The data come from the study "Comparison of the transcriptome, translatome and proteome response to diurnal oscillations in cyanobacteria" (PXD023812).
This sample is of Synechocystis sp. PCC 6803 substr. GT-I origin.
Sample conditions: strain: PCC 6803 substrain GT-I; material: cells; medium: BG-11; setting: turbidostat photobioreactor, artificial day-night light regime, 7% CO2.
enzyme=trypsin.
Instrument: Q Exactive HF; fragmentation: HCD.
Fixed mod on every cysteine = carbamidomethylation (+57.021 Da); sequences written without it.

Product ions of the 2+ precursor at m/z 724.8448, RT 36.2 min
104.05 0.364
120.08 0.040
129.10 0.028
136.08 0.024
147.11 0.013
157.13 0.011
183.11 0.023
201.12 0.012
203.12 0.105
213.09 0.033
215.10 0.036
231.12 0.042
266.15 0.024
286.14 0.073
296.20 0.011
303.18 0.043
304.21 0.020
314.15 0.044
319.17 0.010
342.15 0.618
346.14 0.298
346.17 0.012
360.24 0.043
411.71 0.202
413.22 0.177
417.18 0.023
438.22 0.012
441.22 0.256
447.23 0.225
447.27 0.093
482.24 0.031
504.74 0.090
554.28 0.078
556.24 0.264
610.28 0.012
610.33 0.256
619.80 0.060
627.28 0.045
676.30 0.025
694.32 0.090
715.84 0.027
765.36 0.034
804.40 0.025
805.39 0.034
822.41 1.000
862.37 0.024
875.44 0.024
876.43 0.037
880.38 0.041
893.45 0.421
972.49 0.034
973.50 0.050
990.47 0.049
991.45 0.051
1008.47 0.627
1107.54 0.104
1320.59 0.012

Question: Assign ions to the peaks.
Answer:
104.05	Imm-M
129.10	y1-18
136.08	Imm-Y
147.11	y1
183.11	a2
203.12	internal VM-28
213.09	internal PD
215.10	internal VD
231.12	internal VM
286.14	internal VDA
314.15	a3
342.15	b3
346.14	internal MVD
360.24	y3
411.71	y7^2+
413.22	a4
417.18	internal MVDA
438.22	y8-18^2+
441.22	b4
447.23	y8^2+
447.27	y4
504.74	y9^2+
554.28	y10^2+
556.24	b5
610.33	y5
619.80	y11^2+
627.28	b6
676.30	internal PDYSGR
715.84	precursor-18^2+
804.40	y7-18
805.39	y7-17
822.41	y7
875.44	y8-18
893.45	y8
990.47	y9-18
991.45	y9-17
1008.47	y9
1107.54	y10

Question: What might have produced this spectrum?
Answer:
* (pyro)-QVMVDAPDYSGRK	99%

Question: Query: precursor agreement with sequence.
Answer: The computed m/z is 724.8456; the error is therefore -1.0 ppm.

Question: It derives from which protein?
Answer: ATP-dependent zinc metalloprotease FtsH 2 (ftsH2, Q55700), residues 336 to 348.